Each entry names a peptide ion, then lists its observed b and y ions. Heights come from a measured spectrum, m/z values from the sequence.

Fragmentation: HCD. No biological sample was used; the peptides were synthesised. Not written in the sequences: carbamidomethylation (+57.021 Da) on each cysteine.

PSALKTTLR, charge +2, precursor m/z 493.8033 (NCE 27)
175.119 ... 0.31 y1
185.092 ... 0.25 b2
256.129 ... 0.45 b3
288.203 ... 0.06 y2
309.700 ... 0.06 y5 2+
366.242 ... 0.05 y6 2+
369.213 ... 0.26 b4
389.251 ... 0.09 y3
401.761 ... 0.43 y7 2+
445.277 ... 1.00 y8 2+
490.298 ... 0.76 y4
497.308 ... 0.10 b5
598.356 ... 0.03 b6
618.393 ... 0.83 y5
731.477 ... 0.53 y6
802.515 ... 0.59 y7
812.488 ... 0.05 b8
889.547 ... 0.61 y8

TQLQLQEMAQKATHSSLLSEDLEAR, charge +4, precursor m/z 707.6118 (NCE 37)
175.119 ... 0.18 y1
230.114 ... 1.00 b2
246.156 ... 0.31 y2
343.198 ... 0.13 b3
375.199 ... 0.11 y3
471.256 ... 0.07 b4
488.283 ... 0.37 y4
584.340 ... 0.02 b5
603.310 ... 0.25 y5
678.841 ... 0.02 y12 2+
732.352 ... 0.18 y6
819.384 ... 0.61 y7
828.931 ... 0.07 y15 2+
841.441 ... 0.03 b7
928.479 ... 0.07 y17 2+
932.468 ... 0.29 y8
993.999 ... 0.04 y18 2+
1045.552 ... 0.12 y9
1058.521 ... 0.07 y19 2+
1122.550 ... 0.03 y20 2+
1132.584 ... 0.15 y10
1179.092 ... 0.04 y21 2+
1219.616 ... 0.20 y11
1356.675 ... 0.07 y12
1457.723 ... 0.09 y13
1528.760 ... 0.06 y14

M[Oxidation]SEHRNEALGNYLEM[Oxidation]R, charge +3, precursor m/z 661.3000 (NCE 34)
175.119 ... 0.30 y1
235.075 ... 0.17 b2
322.154 ... 0.20 y2
364.117 ... 0.08 b3
386.164 ... 0.12 b6 2+
450.685 ... 0.87 b7 2+
451.197 ... 0.45 y3
486.204 ... 1.00 b8 2+
501.176 ... 0.05 b4
542.746 ... 0.14 b9 2+
564.281 ... 0.38 y4
571.256 ... 0.16 b10 2+
628.278 ... 0.31 b11 2+
657.277 ... 0.03 b5
709.810 ... 0.12 b12 2+
727.344 ... 0.19 y5
741.362 ... 0.07 y12 2+
809.891 ... 0.16 y13 2+
830.873 ... 0.05 b14 2+
841.387 ... 0.15 y6
874.413 ... 0.08 y14 2+
898.409 ... 0.46 y7
900.363 ... 0.14 b7
917.929 ... 0.10 y15 2+
971.400 ... 0.21 b8
1011.493 ... 0.12 y8
1082.530 ... 0.04 y9
1084.484 ... 0.03 b9
1141.505 ... 0.05 b10
1255.548 ... 0.04 b11

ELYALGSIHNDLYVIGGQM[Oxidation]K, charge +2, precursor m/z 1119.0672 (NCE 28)
147.113 ... 0.02 y1
243.134 ... 0.13 b2
294.148 ... 0.19 y2
406.197 ... 0.21 b3
422.207 ... 0.04 y3
477.234 ... 0.37 b4
479.228 ... 0.16 y4
536.250 ... 1.00 y5
590.318 ... 0.17 b5
647.340 ... 0.12 b6
649.334 ... 0.51 y6
695.843 ... 0.07 y12 2+
734.372 ... 0.11 b7
745.370 ... 0.02 b13 2+
748.402 ... 0.26 y7
752.385 ... 0.02 y13 2+
794.904 ... 0.02 b14 2+
795.901 ... 0.06 y14 2+
824.412 ... 0.19 y15 2+
847.456 ... 0.11 b8
880.954 ... 0.23 y16 2+
911.466 ... 0.19 y8
916.472 ... 0.21 y17 2+
984.515 ... 0.24 b9
998.004 ... 0.19 y18 2+
1024.550 ... 0.12 y9
1046.014 ... 0.02 b19 2+
1054.546 ... 0.03 y19 2+
1098.558 ... 0.10 b10
1139.577 ... 0.10 y10
1213.585 ... 0.12 b11
1253.620 ... 0.22 y11
1326.669 ... 0.33 b12
1390.678 ... 0.39 y12
1489.732 ... 0.11 b13
1503.762 ... 0.06 y13
1588.801 ... 0.17 b14
1590.794 ... 0.08 y14
1647.816 ... 0.12 y15
1701.885 ... 0.13 b15

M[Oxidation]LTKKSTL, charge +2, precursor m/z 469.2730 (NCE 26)
132.102 ... 0.17 y1
233.150 ... 0.10 y2
261.127 ... 0.49 b2
362.174 ... 0.07 b3
395.755 ... 0.07 y7 2+
403.726 ... 0.61 b7 2+
448.277 ... 0.14 y4
576.372 ... 0.25 y5
618.364 ... 0.21 b5
677.419 ... 1.00 y6
705.396 ... 0.12 b6
790.503 ... 0.18 y7